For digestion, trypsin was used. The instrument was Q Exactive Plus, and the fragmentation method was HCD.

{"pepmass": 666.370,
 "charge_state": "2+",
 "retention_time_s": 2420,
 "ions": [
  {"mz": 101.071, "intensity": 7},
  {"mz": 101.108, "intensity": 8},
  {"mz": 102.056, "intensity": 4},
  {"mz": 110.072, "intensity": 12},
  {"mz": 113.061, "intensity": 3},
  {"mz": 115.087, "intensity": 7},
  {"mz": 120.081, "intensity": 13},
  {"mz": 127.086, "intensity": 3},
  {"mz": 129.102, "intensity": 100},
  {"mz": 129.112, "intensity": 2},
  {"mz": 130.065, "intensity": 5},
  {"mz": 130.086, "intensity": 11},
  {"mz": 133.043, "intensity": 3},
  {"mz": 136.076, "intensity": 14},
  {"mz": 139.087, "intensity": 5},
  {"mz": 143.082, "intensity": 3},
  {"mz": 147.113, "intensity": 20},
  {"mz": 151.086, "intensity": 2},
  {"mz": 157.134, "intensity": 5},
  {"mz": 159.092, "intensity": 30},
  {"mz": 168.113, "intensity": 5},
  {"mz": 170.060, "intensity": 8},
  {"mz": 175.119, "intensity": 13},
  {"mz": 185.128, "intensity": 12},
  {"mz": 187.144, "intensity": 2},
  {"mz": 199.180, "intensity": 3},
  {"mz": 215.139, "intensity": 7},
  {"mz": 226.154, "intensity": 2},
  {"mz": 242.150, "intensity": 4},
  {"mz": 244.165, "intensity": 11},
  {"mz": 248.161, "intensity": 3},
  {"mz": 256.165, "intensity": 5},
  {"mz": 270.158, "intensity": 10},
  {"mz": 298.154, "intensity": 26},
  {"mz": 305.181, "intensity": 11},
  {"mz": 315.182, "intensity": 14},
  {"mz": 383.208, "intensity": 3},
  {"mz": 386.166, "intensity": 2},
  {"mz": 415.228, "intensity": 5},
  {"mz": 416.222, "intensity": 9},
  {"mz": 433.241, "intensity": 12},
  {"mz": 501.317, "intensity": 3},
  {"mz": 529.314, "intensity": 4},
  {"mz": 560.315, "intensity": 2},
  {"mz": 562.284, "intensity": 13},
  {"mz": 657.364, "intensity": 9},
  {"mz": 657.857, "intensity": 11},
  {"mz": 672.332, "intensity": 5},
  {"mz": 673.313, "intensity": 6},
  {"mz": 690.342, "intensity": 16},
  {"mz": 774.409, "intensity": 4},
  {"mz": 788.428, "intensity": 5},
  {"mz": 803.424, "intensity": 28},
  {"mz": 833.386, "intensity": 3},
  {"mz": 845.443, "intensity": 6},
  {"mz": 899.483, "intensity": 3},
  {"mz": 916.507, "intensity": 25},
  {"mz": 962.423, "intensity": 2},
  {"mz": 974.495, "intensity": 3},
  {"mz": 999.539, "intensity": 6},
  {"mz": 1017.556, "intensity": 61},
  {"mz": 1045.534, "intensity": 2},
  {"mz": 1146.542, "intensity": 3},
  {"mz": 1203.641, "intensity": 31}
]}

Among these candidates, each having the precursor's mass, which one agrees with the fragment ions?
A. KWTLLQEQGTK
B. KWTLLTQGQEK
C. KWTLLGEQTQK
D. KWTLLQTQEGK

(A)
Matches among the b and y ions: 12 for A, 9 for B, 9 for C and 10 for D.

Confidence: 99%
Identified fragments:
101.071	immonium Q
101.108	a1
102.056	immonium E
129.102	y1-H2O
130.086	y1-NH3
147.113	y1
159.092	immonium W
187.144	int TL-CO
215.139	int TL
242.150	int LQ
248.161	y2
298.154	b2-NH3
305.181	y3
315.182	b2
386.166	int QEQ
415.228	y4-H2O
433.241	y4
501.317	a4
529.314	b4
562.284	y5
657.364	prec-H2O^2
657.857	prec-NH3^2
672.332	y6-H2O
673.313	y6-NH3
690.342	y6
803.424	y7
916.507	y8
999.539	y9-H2O
1017.556	y9
1203.641	y10